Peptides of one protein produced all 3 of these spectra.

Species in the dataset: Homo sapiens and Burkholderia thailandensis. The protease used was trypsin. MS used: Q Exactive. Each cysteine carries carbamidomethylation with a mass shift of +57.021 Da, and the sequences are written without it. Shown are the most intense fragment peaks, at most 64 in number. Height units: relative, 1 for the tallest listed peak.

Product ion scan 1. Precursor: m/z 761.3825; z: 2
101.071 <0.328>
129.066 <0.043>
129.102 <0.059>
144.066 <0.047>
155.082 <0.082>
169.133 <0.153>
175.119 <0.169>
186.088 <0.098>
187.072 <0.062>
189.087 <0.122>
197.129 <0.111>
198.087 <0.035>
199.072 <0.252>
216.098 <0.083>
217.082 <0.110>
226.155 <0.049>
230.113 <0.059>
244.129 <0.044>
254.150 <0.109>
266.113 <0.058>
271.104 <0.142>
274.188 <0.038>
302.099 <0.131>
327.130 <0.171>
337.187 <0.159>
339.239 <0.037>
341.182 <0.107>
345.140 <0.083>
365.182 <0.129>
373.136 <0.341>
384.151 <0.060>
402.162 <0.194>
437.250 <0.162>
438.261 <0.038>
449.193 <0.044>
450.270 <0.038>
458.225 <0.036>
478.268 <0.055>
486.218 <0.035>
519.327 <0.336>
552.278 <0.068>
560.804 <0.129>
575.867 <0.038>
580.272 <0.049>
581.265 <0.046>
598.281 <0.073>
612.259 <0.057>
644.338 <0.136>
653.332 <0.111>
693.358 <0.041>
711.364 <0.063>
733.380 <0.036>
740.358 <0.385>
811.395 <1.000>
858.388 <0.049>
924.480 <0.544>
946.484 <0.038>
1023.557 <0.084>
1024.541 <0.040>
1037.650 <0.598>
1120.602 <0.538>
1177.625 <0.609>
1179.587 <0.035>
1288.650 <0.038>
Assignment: DTQGPVIASTDYVR (almost certain, 99%)
Ion assignments:
101.071 <0.328> "imm Q"
129.066 <0.043> "n/a"
129.102 <0.059> "n/a"
144.066 <0.047> "n/a"
155.082 <0.082> "GP internal"
169.133 <0.153> "PV-28 internal"
175.119 <0.169> "y1"
186.088 <0.098> "QG internal"
187.072 <0.062> "n/a"
189.087 <0.122> "a2"
197.129 <0.111> "PV internal"
198.087 <0.035> "n/a"
199.072 <0.252> "b2-18"
216.098 <0.083> "n/a"
217.082 <0.110> "b2"
226.155 <0.049> "n/a"
230.113 <0.059> "TQ internal"
244.129 <0.044> "n/a"
254.150 <0.109> "GPV internal"
266.113 <0.058> "n/a"
271.104 <0.142> "n/a"
274.188 <0.038> "y2"
302.099 <0.131> "n/a"
327.130 <0.171> "b3-18"
337.187 <0.159> "n/a"
339.239 <0.037> "n/a"
341.182 <0.107> "n/a"
345.140 <0.083> "b3"
365.182 <0.129> "n/a"
373.136 <0.341> "n/a"
384.151 <0.060> "b4-18"
402.162 <0.194> "b4"
437.250 <0.162> "y3"
438.261 <0.038> "n/a"
449.193 <0.044> "n/a"
450.270 <0.038> "n/a"
458.225 <0.036> "n/a"
478.268 <0.055> "n/a"
486.218 <0.035> "n/a"
519.327 <0.336> "n/a"
552.278 <0.068> "y4"
560.804 <0.129> "y10(2+)"
575.867 <0.038> "n/a"
580.272 <0.049> "b6-18"
581.265 <0.046> "n/a"
598.281 <0.073> "b6"
612.259 <0.057> "n/a"
644.338 <0.136> "y12-18(2+)"
653.332 <0.111> "y5"
693.358 <0.041> "b7-18"
711.364 <0.063> "b7"
733.380 <0.036> "n/a"
740.358 <0.385> "y6"
811.395 <1.000> "y7"
858.388 <0.049> "n/a"
924.480 <0.544> "y8"
946.484 <0.038> "n/a"
1023.557 <0.084> "y9"
1024.541 <0.040> "n/a"
1037.650 <0.598> "n/a"
1120.602 <0.538> "y10"
1177.625 <0.609> "y11"
1179.587 <0.035> "n/a"
1288.650 <0.038> "y12-17"

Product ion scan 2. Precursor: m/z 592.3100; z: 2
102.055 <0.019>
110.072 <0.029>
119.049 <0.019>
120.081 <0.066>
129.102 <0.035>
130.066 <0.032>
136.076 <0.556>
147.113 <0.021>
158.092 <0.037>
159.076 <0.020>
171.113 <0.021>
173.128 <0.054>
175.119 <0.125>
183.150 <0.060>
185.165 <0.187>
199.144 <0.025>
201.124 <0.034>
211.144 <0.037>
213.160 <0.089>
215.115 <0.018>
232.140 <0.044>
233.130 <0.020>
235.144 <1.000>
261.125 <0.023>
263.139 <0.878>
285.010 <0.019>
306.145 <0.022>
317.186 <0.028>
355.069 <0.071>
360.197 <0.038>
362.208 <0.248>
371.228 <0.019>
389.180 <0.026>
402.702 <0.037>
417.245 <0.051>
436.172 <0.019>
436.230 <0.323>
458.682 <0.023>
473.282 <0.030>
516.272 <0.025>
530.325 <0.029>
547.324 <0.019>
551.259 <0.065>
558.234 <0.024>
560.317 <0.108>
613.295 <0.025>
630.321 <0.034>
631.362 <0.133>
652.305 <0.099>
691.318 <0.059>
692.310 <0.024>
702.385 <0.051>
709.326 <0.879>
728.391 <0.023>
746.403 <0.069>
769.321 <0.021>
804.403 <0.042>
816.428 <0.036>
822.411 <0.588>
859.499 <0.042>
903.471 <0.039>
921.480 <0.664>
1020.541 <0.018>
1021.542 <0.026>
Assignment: YVVLGTDGFGR (almost certain, 99%)
Ion assignments:
102.055 <0.019> "n/a"
110.072 <0.029> "n/a"
119.049 <0.019> "n/a"
120.081 <0.066> "imm F"
129.102 <0.035> "n/a"
130.066 <0.032> "n/a"
136.076 <0.556> "imm Y"
147.113 <0.021> "n/a"
158.092 <0.037> "y1-17"
159.076 <0.020> "GT internal"
171.113 <0.021> "LG internal"
173.128 <0.054> "n/a"
175.119 <0.125> "y1"
183.150 <0.060> "n/a"
185.165 <0.187> "VL-28 internal"
199.144 <0.025> "VV internal"
201.124 <0.034> "n/a"
211.144 <0.037> "n/a"
213.160 <0.089> "VL internal"
215.115 <0.018> "y2-17"
232.140 <0.044> "y2"
233.130 <0.020> "n/a"
235.144 <1.000> "a2"
261.125 <0.023> "n/a"
263.139 <0.878> "b2"
285.010 <0.019> "n/a"
306.145 <0.022> "n/a"
317.186 <0.028> "n/a"
355.069 <0.071> "n/a"
360.197 <0.038> "n/a"
362.208 <0.248> "b3"
371.228 <0.019> "VLGT internal"
389.180 <0.026> "n/a"
402.702 <0.037> "y8-18(2+)"
417.245 <0.051> "n/a"
436.172 <0.019> "n/a"
436.230 <0.323> "y4"
458.682 <0.023> "n/a"
473.282 <0.030> "n/a"
516.272 <0.025> "n/a"
530.325 <0.029> "n/a"
547.324 <0.019> "n/a"
551.259 <0.065> "y5"
558.234 <0.024> "n/a"
560.317 <0.108> "n/a"
613.295 <0.025> "n/a"
630.321 <0.034> "n/a"
631.362 <0.133> "n/a"
652.305 <0.099> "y6"
691.318 <0.059> "y7-18"
692.310 <0.024> "n/a"
702.385 <0.051> "n/a"
709.326 <0.879> "y7"
728.391 <0.023> "n/a"
746.403 <0.069> "n/a"
769.321 <0.021> "n/a"
804.403 <0.042> "y8-18"
816.428 <0.036> "n/a"
822.411 <0.588> "y8"
859.499 <0.042> "n/a"
903.471 <0.039> "y9-18"
921.480 <0.664> "y9"
1020.541 <0.018> "y10"
1021.542 <0.026> "n/a"

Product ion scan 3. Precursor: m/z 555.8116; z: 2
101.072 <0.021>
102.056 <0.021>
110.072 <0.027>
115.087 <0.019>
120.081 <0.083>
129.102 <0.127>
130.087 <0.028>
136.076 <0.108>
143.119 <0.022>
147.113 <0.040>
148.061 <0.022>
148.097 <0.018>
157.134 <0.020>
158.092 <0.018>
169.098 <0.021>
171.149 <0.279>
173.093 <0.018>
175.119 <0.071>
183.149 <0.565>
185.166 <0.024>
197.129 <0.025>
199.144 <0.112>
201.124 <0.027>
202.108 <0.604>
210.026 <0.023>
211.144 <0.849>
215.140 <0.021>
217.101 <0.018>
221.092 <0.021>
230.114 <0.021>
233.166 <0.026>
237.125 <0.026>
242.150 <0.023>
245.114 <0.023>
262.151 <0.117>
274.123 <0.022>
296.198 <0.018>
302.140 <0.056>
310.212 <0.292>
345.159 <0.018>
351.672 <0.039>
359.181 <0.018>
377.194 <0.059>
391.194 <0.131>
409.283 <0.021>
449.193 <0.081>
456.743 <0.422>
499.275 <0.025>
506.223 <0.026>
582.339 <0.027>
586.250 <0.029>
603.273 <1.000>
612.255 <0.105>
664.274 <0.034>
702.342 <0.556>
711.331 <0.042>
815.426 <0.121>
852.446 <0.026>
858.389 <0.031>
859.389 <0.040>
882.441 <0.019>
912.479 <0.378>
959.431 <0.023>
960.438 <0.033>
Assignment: VVPIVPDESR (almost certain, 99%)
Ion assignments:
101.072 <0.021> "n/a"
102.056 <0.021> "imm E"
110.072 <0.027> "n/a"
115.087 <0.019> "n/a"
120.081 <0.083> "n/a"
129.102 <0.127> "n/a"
130.087 <0.028> "n/a"
136.076 <0.108> "n/a"
143.119 <0.022> "n/a"
147.113 <0.040> "n/a"
148.061 <0.022> "n/a"
148.097 <0.018> "n/a"
157.134 <0.020> "n/a"
158.092 <0.018> "y1-17"
169.098 <0.021> "n/a"
171.149 <0.279> "a2"
173.093 <0.018> "n/a"
175.119 <0.071> "y1"
183.149 <0.565> "PI-28 internal"
185.166 <0.024> "n/a"
197.129 <0.025> "VP internal"
199.144 <0.112> "b2"
201.124 <0.027> "n/a"
202.108 <0.604> "n/a"
210.026 <0.023> "n/a"
211.144 <0.849> "PI internal"
215.140 <0.021> "n/a"
217.101 <0.018> "n/a"
221.092 <0.021> "n/a"
230.114 <0.021> "n/a"
233.166 <0.026> "n/a"
237.125 <0.026> "n/a"
242.150 <0.023> "n/a"
245.114 <0.023> "n/a"
262.151 <0.117> "y2"
274.123 <0.022> "n/a"
296.198 <0.018> "b3"
302.140 <0.056> "y5(2+)"
310.212 <0.292> "VPI internal"
345.159 <0.018> "n/a"
351.672 <0.039> "y6(2+)"
359.181 <0.018> "n/a"
377.194 <0.059> "n/a"
391.194 <0.131> "y3"
409.283 <0.021> "b4"
449.193 <0.081> "n/a"
456.743 <0.422> "y8(2+)"
499.275 <0.025> "n/a"
506.223 <0.026> "y4"
582.339 <0.027> "n/a"
586.250 <0.029> "y5-17"
603.273 <1.000> "y5"
612.255 <0.105> "n/a"
664.274 <0.034> "n/a"
702.342 <0.556> "y6"
711.331 <0.042> "n/a"
815.426 <0.121> "y7"
852.446 <0.026> "n/a"
858.389 <0.031> "n/a"
859.389 <0.040> "n/a"
882.441 <0.019> "n/a"
912.479 <0.378> "y8"
959.431 <0.023> "n/a"
960.438 <0.033> "n/a"

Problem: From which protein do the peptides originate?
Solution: Pyruvate dehydrogenase E1 component (C7S16_1347, A0AAW9D3Y3, Burkholderia thailandensis).

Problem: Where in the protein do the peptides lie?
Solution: VVPIVPDESR (523-532), DTQGPVIASTDYVR (805-818), YVVLGTDGFGR (832-842).

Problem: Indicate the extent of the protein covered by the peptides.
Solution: Coverage by residue: 35 of 898 (4%).